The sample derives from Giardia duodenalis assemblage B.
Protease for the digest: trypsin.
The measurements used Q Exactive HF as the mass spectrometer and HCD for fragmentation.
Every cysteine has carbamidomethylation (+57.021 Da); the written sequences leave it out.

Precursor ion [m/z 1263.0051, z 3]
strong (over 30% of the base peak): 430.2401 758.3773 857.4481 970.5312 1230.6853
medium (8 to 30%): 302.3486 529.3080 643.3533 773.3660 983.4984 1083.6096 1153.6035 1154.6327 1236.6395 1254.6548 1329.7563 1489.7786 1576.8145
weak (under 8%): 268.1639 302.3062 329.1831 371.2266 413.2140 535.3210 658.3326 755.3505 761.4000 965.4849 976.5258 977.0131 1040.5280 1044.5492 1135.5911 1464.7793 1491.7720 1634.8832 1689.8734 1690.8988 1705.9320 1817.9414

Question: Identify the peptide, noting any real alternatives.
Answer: LSGLASEDPIGLTPLGLATYGALSCVFLIVDNVPSAR
Match confidence: very strong, 99%

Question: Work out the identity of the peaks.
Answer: 268.16 -> internal-PIG | 329.18 -> internal-SGLA | 371.23 -> b4 | 413.21 -> y4-NH3 | 430.24 -> y4 | 529.31 -> b6 | 643.35 -> y6 | 658.33 -> b7 | 755.35 -> b8-H2O | 758.38 -> y7 | 773.37 -> b8 | 857.45 -> y8 | 965.48 -> b10-H2O | 970.53 -> y9 | 983.50 -> b10 | 1040.53 -> b11 | 1083.61 -> y10 | 1135.59 -> b12-H2O | 1153.60 -> b12 | 1230.69 -> y11 | 1236.64 -> b13-H2O | 1254.65 -> b13 | 1329.76 -> y12 | 1464.78 -> b15 | 1489.78 -> y13 | 1576.81 -> y14 | 1634.88 -> b17 | 1689.87 -> y15 | 1705.93 -> b18 | 1817.94 -> y17

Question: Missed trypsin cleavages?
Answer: Count: 0.